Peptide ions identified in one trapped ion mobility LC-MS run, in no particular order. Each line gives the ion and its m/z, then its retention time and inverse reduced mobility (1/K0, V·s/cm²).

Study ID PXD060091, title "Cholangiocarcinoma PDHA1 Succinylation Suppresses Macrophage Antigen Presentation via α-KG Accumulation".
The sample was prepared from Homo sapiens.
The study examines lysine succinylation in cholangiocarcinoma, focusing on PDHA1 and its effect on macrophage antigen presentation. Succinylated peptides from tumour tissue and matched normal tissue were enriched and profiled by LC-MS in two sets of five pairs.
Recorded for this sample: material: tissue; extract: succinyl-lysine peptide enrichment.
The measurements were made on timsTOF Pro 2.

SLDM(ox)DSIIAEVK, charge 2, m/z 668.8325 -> 1/K0 0.946, RT 33.4 min